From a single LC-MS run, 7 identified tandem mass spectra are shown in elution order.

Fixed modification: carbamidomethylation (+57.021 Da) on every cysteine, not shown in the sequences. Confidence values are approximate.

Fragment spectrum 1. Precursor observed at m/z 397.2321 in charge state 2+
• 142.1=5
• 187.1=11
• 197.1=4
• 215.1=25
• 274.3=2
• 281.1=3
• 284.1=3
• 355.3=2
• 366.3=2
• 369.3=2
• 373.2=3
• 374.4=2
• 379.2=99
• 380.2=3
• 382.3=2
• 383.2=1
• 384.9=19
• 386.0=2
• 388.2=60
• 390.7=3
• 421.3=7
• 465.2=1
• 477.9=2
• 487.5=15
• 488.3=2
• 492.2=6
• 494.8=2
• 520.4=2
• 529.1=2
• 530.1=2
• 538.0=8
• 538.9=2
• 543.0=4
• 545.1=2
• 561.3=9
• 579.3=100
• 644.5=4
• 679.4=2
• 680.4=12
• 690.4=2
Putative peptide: ITSAFVR, 0.99
Modifications: none
Theoretical neutral mass: 792.4494 Da
Mass error: +0.3 ppm
Fragment ions:
| m/z | ion |
|---|---|
| 187.1 | a2 |
| 197.1 | b2-H2O |
| 215.1 | b2 |
| 284.1 | b3-H2O |
| 355.3 | b4-H2O |
| 373.2 | b4 |
| 388.2 | parent-H2O²⁺ |
| 421.3 | y3 |
| 561.3 | y5-H2O |
| 579.3 | y5 |
| 680.4 | y6 |

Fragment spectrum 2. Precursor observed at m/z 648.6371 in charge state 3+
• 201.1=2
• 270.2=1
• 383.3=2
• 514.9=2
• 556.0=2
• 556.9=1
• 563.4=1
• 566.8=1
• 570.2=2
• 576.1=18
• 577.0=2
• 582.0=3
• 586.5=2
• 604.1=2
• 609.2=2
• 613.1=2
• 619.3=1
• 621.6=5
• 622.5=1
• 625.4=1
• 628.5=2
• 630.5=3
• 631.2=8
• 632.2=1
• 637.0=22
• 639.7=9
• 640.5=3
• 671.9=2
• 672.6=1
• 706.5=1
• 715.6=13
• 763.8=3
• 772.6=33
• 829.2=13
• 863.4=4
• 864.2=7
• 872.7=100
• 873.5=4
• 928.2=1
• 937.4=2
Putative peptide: AESINSTYEHQTSYVSK, 0.99
Modifications: none
Theoretical neutral mass: 1942.8908 Da
Mass error: -0.7 ppm
From protein: Anthranilate/para-aminobenzoate synthase component I (pabB, A0A0H3K7H3)
Location: 91-107
Fragment ions:
| m/z | ion |
|---|---|
| 201.1 | b2 |
| 576.1 | y15-H2O³⁺ |
| 582.0 | y15³⁺ |
| 621.6 | y10²⁺ |
| 631.2 | b11²⁺ |
| 715.6 | y12²⁺ |
| 772.6 | y13²⁺ |
| 829.2 | y14²⁺ |
| 863.4 | y15-H2O²⁺ |
| 872.7 | y15²⁺ |

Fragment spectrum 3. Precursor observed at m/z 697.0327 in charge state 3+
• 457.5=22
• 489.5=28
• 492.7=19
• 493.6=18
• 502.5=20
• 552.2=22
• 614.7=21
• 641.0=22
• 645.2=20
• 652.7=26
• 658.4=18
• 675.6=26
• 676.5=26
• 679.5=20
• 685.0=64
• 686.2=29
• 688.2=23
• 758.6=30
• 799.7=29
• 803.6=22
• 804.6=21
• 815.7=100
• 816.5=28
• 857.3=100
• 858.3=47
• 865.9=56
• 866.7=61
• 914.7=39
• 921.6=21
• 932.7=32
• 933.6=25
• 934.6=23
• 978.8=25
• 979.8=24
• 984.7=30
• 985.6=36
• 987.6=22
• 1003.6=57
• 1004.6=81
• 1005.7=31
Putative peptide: MNKTDLVNAVAEQADLTKK, 0.90
Modifications: none
Theoretical neutral mass: 2088.0885 Da
Mass error: -5.9 ppm
From protein: HU family DNA-binding protein (D7S40_03100, A0A641ABM2)
Location: 1-19
Fragment ions:
| m/z | ion |
|---|---|
| 489.5 | y4 |
| 502.5 | y9²⁺ |
| 552.2 | y10²⁺ |
| 658.4 | y6-NH3 |
| 675.6 | y6 |
| 803.6 | y7 |
| 857.3 | b16²⁺ |
| 932.7 | y8 |
| 987.6 | b9 |
| 1003.6 | y9 |

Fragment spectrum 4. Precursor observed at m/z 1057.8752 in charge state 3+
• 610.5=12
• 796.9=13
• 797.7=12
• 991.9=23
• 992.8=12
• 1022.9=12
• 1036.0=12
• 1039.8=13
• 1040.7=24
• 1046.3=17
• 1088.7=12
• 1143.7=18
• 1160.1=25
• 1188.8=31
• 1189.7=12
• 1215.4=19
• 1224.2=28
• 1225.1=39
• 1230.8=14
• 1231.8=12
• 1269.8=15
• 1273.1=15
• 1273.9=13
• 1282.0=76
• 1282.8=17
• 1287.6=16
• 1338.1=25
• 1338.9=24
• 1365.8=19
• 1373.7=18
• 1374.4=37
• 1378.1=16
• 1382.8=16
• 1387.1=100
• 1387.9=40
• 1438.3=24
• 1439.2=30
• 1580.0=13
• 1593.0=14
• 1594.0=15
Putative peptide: TVAKPIDEFTSGGFEPILTESYQADKVTK, 0.90
Modifications: none
Theoretical neutral mass: 3170.6023 Da
Mass error: +0.5 ppm
From protein: 2-oxoglutarate dehydrogenase E1 component (odhA, A6QGW6)
Location: 787-815
Fragment ions:
| m/z | ion |
|---|---|
| 610.5 | b6 |
| 796.9 | y14²⁺ |
| 991.9 | y18²⁺ |
| 1036.0 | y19²⁺ |
| 1039.8 | y9 |
| 1224.2 | y22²⁺ |
| 1269.8 | y11 |
| 1282.0 | y23²⁺ |
| 1338.1 | y24²⁺ |
| 1382.8 | y12 |
| 1387.1 | y25²⁺ |
| 1593.0 | y14 |
| 1594.0 | y14 isotope |

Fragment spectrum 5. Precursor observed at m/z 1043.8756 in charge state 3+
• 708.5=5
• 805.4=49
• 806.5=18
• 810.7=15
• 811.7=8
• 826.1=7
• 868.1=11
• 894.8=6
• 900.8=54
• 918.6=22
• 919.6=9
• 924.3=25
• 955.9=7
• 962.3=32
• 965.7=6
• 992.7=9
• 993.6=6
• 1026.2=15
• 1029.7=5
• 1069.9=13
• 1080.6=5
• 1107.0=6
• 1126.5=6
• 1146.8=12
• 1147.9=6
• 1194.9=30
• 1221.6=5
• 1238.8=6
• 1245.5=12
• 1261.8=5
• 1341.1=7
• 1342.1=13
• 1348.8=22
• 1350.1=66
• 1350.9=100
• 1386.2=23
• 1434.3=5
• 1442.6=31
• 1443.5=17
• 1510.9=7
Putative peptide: FVLAPLTHISSNDDGTISDVELPYIEKR, 0.99
Modifications: none
Theoretical neutral mass: 3128.6030 Da
Mass error: +0.6 ppm
From protein: NADH-dependent flavin oxidoreductase (NWMN_0826, A0A0H3KBS1)
Location: 24-51
Fragment ions:
| m/z | ion |
|---|---|
| 708.5 | y5 |
| 805.4 | y6 |
| 806.5 | y6 isotope |
| 810.7 | y14²⁺ |
| 826.1 | b16-H2O²⁺ |
| 868.1 | y15²⁺ |
| 900.8 | y24³⁺ |
| 918.6 | y7 |
| 919.6 | y7 isotope |
| 924.3 | y25³⁺ |
| 962.3 | y26³⁺ |
| 992.7 | b9 or b19²⁺ |
| 1026.2 | y18²⁺ |
| 1029.7 | y8-H2O |
| 1069.9 | y19²⁺ |
| 1126.5 | y20²⁺ |
| 1146.8 | y9 |
| 1147.9 | y9 isotope |
| 1194.9 | y21²⁺ |
| 1245.5 | y22²⁺ |
| 1261.8 | y10 |
| 1348.8 | y11 |
| 1350.1 | y24²⁺ or b25²⁺ |
| 1386.2 | y25²⁺ |
| 1442.6 | y26²⁺ |
| 1510.9 | b14 |

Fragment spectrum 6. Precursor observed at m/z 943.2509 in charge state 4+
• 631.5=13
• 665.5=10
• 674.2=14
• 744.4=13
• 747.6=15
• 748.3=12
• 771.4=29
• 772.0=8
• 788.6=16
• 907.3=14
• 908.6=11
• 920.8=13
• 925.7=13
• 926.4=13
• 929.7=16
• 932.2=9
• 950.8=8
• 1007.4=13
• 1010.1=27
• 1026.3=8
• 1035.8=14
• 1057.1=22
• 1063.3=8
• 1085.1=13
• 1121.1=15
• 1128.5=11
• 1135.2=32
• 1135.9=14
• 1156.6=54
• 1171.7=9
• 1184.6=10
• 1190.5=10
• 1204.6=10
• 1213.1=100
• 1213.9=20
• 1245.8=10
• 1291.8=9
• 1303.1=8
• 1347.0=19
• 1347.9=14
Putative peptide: ADFNVPLKDGEITNDNRIVQALPTIQYIIEQGGK, 0.90
Modifications: none
Theoretical neutral mass: 3768.9687 Da
Mass error: +1.5 ppm
From protein: Phosphoglycerate kinase (pgk, A6QF82)
Location: 20-53
Fragment ions:
| m/z | ion |
|---|---|
| 631.5 | y6 |
| 744.4 | y7 |
| 747.6 | b20³⁺ |
| 771.4 | b21³⁺ |
| 950.8 | b17²⁺ |
| 1007.4 | b18²⁺ |
| 1035.8 | y9 |
| 1213.1 | b22²⁺ |
| 1347.0 | y12 |
| 1347.9 | y12 isotope |

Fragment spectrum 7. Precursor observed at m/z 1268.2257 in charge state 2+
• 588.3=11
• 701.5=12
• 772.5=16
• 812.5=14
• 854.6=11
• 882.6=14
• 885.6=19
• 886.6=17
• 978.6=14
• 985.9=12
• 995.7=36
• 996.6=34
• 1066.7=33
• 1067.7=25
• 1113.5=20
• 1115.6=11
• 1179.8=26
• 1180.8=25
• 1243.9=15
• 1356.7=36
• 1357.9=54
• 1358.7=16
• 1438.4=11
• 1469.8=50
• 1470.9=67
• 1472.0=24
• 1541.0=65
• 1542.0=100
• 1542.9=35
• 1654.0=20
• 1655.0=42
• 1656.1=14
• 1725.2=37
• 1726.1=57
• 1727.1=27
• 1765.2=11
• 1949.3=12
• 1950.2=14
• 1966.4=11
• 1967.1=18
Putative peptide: KVVQDQIALAINEEVLALEAAGIK, 0.90
Modifications: none
Theoretical neutral mass: 2534.4320 Da
Mass error: +1.9 ppm
From protein: 5-methyltetrahydropteroyltriglutamate--homocysteine methyltransferase (metE, A6QE38)
Location: 560-583
Fragment ions:
| m/z | ion |
|---|---|
| 588.3 | y6 |
| 701.5 | y7 |
| 772.5 | y8 |
| 854.6 | a8 |
| 882.6 | b8 |
| 885.6 | y9 |
| 978.6 | b9-NH3 |
| 995.7 | b9 |
| 1066.7 | b10 |
| 1067.7 | b10 isotope |
| 1113.5 | y11 |
| 1179.8 | b11 |
| 1356.7 | y13 |
| 1469.8 | y14 |
| 1541.0 | y15 |
| 1654.0 | y16 |
| 1725.2 | y17 |
| 1949.3 | y19-NH3 |
| 1950.2 | y19-NH3 isotope |
| 1966.4 | y19 |

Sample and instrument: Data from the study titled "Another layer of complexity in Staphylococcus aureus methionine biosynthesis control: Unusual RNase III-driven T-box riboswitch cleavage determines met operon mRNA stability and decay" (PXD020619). The biological material was derived from Staphylococcus aureus subsp. aureus str. Newman. Protease for the digest: trypsin. Which fragmentation method? CID. Fragment tolerance: 0.5 m/z.